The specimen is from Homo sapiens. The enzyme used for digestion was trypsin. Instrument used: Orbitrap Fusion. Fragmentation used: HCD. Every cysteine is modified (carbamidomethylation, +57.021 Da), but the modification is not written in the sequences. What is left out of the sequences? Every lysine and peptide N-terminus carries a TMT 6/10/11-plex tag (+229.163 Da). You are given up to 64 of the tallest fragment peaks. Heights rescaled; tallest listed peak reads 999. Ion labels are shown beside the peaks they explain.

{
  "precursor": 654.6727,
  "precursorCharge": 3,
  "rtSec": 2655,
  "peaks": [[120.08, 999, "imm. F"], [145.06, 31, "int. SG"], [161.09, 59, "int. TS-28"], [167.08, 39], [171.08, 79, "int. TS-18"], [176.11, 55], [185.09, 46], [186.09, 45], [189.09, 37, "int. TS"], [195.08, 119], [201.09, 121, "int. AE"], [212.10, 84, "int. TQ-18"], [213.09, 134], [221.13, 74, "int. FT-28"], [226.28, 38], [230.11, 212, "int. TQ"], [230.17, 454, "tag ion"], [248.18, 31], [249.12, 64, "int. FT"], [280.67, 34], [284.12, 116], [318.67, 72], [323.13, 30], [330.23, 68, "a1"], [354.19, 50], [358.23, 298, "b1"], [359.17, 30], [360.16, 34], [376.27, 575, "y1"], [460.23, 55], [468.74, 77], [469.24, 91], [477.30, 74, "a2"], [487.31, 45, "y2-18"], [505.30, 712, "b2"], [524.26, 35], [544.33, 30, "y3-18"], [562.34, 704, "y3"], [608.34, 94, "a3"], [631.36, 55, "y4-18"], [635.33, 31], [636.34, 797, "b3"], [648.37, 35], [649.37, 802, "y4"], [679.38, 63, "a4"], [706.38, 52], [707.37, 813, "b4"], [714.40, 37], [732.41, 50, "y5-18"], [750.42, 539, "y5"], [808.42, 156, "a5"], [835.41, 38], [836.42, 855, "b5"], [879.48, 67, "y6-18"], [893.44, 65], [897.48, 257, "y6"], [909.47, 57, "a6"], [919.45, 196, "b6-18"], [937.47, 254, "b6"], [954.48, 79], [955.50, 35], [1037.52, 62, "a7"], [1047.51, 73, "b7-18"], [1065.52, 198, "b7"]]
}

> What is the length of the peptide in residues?
It has 13 residues.

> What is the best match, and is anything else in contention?
QFMAETQFTSGEK (99%)